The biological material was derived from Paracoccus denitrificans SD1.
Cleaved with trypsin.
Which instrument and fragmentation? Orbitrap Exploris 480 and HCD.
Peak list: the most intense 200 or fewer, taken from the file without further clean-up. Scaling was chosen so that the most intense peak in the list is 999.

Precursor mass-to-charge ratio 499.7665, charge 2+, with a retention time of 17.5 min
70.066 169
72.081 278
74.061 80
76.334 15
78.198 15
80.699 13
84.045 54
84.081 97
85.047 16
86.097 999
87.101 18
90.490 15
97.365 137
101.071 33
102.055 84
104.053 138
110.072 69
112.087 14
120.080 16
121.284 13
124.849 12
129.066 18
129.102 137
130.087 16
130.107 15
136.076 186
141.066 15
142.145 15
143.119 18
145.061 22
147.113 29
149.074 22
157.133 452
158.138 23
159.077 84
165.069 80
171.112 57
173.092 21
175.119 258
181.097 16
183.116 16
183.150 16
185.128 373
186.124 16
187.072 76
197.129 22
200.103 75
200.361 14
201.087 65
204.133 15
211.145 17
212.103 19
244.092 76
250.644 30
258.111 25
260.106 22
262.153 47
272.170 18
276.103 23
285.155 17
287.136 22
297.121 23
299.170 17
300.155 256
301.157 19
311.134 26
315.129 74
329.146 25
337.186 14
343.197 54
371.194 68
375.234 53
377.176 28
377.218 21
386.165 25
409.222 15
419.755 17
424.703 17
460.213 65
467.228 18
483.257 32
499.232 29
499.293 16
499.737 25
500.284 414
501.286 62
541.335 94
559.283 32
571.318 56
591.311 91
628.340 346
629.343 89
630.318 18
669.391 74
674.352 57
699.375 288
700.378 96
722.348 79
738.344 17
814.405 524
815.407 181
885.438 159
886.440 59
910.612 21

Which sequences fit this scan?
LADAGAPVER [99%]

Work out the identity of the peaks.
70.07 immonium P, 72.08 immonium V, 84.05 immonium E-H2O, 86.10 immonium L/I, 87.10 immonium L/I M+1, 101.07 internal AG-CO, 102.06 immonium E, 112.09 immonium R-NH3, 129.07 internal AG, 157.13 a_2+, 158.14 a_2+ M+1, 159.08 internal AD-CO, 175.12 y_1+, 185.13 b_2+, 187.07 internal AD, 197.13 internal PV, 200.10 internal AGA, 244.09 internal DAG, 287.14 y_2-NH3+, 300.16 b_3+, 301.16 b_3+ M+1, 315.13 internal ADAG, 343.20 a_4+, 371.19 b_4+, 483.26 y_4-NH3+, 571.32 y_5+, 628.34 y_6+, 629.34 y_6+ M+1, 699.38 y_7+, 700.38 y_7+ M+1, 814.41 y_8+, 815.41 y_8+ M+1, 885.44 y_9+, 886.44 y_9+ M+1

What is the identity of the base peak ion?
The identity of the m/z 86.097 peak is immonium L/I: the immonium ion of leucine or isoleucine.

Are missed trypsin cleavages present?
The peptide contains none.

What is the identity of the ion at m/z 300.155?
Assignment for m/z 300.155: b_3+, i.e. the first 3 residues (LAD), charge 1+.

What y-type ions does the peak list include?
y1, y5, y6, y7, y8 and y9.